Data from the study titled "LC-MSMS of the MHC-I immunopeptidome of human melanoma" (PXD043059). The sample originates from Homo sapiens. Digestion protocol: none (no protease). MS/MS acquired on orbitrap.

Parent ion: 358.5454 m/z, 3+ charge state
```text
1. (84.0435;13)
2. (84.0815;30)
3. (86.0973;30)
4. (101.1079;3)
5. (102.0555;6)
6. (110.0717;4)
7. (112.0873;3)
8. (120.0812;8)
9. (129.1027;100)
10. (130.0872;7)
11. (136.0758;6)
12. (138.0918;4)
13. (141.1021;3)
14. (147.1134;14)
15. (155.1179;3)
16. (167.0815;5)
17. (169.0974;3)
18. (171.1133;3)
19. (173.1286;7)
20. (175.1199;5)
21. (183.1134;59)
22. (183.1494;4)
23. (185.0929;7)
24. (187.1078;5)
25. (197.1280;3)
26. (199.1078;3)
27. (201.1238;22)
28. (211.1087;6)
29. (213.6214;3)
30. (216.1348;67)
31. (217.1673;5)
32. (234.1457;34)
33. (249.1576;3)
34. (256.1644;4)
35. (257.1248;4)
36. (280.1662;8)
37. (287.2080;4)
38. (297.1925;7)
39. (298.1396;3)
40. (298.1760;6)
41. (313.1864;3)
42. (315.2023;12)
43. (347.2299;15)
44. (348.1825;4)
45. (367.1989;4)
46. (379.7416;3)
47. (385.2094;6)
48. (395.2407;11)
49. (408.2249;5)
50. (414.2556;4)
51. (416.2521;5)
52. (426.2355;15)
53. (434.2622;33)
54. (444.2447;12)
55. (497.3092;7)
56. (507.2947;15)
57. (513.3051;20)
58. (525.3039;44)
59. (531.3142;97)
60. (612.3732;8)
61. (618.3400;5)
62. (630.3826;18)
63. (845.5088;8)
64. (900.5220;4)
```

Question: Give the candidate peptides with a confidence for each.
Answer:
* EVSKVPSLSK [firm, 99%]

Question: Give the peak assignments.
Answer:
129.1027  y1-H2O
531.3142  y5
216.1348  y2-H2O
525.3039  b5-H2O
234.1457  y2
434.2622  y4
86.0973  imm(L/I)
84.0815  imm(K-NH3)
201.1238  a2
513.3051  y5-H2O
630.3826  y6
426.2355  b4-H2O
347.2299  y3
147.1134  y1
84.0435  imm(E-H2O)
444.2447  b4
315.2023  int. VSK
612.3732  y6-H2O
845.5088  y8
280.1662  int. PSL-H2O
185.0929  int. PS
297.1925  int. VSK-H2O
130.0872  y1-NH3
211.1087  b2-H2O
102.0555  a1
385.2094  int. PSLS
298.1760  int. PSL
416.2521  y4-H2O
187.1078  int. VS
167.0815  int. PS-H2O
414.2556  y8-H2O^2+
298.1396  b3-H2O
197.1280  int. VP
213.6214  b4-H2O^2+
101.1079  imm(K)
379.7416  y7^2+
169.0974  int. VS-H2O

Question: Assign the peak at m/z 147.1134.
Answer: m/z 147.1134 is assigned as y1, that is, the last residue (K), charge 1+.

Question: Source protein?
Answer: Exostosin-2 (EXT2, Q93063), residues 475 to 484.

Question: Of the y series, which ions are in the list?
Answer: y1, y2, y3, y4, y5, y6, y7 and y8.

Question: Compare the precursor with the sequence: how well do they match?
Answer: Expected m/z 358.5449; deviation +1.4 ppm.